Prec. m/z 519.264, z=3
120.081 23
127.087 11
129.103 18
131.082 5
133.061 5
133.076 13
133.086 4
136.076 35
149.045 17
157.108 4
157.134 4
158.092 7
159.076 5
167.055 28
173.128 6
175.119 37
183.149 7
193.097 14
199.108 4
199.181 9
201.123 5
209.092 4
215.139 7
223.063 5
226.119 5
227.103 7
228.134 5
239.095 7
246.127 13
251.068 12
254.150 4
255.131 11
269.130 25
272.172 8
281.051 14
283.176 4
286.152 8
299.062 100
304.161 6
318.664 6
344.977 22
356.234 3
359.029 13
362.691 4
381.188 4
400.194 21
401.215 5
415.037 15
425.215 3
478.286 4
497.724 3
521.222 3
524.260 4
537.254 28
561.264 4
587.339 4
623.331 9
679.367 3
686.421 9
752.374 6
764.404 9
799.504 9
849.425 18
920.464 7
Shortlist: {"RAGDHVAPEVWYR": "confident, 99%"}
Modifications: none | Monoisotopic mass: 1554.7692 Da | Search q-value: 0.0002 | Protein: AP-2 complex subunit alpha (PTSG_08542, F2UJZ7) | Position in protein: 452-464 | Measured neutral mass: 1554.770 Da
Peak assignments: 175.119 [y1], 524.260 [y3], 623.331 [y4], 752.374 [y5], 849.425 [y6], 425.215 [y6^2], 920.464 [y7], 400.194 [b4], 537.254 [b5], 269.130 [b5^2], 318.664 [b6^2], 157.108 [y1-H2O], 158.092 [y1-NH3], 136.076 [Imm-Y]

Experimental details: Photoaffinity probe (7.5 µM) labelling with UV crosslinking, then click chemistry to biotin-TAMRA. Streptavidin enrichment with on-bead trypsin/Lys-C digestion, or in-gel digestion. Nano-LC on a 50 cm C18 column, DDA on Q Exactive Plus/HF. The enzyme used for digestion was trypsin.